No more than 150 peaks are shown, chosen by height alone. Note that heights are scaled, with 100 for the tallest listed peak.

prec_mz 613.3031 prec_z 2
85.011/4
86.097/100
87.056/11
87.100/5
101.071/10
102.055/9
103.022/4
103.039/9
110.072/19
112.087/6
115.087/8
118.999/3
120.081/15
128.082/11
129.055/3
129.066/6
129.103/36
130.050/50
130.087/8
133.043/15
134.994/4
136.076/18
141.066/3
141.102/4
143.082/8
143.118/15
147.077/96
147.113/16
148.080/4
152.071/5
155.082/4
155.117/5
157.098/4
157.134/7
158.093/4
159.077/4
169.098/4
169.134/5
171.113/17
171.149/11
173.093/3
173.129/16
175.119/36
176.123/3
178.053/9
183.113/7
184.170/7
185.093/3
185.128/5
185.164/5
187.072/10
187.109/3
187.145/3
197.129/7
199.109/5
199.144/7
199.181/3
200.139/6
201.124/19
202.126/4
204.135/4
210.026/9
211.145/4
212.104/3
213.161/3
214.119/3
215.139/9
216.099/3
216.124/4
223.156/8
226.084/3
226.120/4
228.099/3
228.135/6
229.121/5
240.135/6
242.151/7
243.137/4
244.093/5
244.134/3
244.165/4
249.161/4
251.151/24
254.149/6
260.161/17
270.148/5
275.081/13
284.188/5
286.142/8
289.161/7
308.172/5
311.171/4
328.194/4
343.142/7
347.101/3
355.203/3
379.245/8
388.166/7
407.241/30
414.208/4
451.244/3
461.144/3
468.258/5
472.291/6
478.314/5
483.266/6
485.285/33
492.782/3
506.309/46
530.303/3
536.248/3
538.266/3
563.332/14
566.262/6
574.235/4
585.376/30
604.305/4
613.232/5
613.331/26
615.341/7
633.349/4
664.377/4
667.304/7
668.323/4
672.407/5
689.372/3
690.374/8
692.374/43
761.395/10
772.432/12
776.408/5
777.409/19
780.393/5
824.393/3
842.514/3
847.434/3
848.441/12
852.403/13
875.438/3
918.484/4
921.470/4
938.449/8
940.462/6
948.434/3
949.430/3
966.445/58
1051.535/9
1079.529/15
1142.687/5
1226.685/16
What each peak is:
y1: 147.077
y2: 260.161
b2: 251.151
b3: 308.172
b4: 407.241
b5: 506.309
b6: 563.332
b7: 692.374
b8: 852.403
b9: 966.445
b10: 1079.529
y1-H2O: 129.066
y1-NH3: 130.050
y2-H2O: 242.151
y2-NH3: 243.137
b9-H2O: 948.434
a2: 223.156
a4: 379.245
a5: 478.314
a7: 664.377
a9: 938.449
a10: 1051.535
p-H2O 2+: 604.305
internal GV-CO: 129.103
internal LG-CO: 143.118
internal GV: 157.098
internal GE-CO: 159.077
internal LG: 171.113
internal VV-CO: 171.149
internal GE: 187.072
internal VV: 199.144
internal NI-CO: 200.139
internal NI: 228.135
internal C(cam)N: 275.081
internal VGE: 286.142
internal GEC(cam): 347.101
internal C(cam)NI: 388.166
internal GEC(cam)N: 461.144
imm(L/I): 86.097
imm(N): 87.056
imm(Q): 101.071
imm(E): 102.055
imm(H): 110.072
imm(C(cam)): 133.043
imm(L/I) isotope: 87.100
y1 isotope: 148.080
Putative IDs:
- HLGVVGEC(cam)NIQ | firm, 99%
Molecular formula: C51H84N16O17S
Calculated mass: 1224.5921 Da
Share of listed intensity explained: 53%
Bond coverage: 9 of 10
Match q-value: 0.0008
From protein: Multifunctional protein URA2 (URA2, P07259)
Organism: Saccharomyces cerevisiae
Neutral mass: 1224.592 Da

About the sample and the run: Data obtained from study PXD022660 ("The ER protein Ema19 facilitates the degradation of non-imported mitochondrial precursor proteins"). Species in the dataset: Chlamydomonas reinhardtii and Saccharomyces cerevisiae. Recorded for this sample: material: cell lysate; medium: full medium with 2% glucose; extract: GFP-Trap co-immunoprecipitation, on-bead tryptic digest. Protease: trypsin. Acquisition was done on Q Exactive HF. Where isotope peaks gave a fragment's charge, it was converted to its singly charged m/z.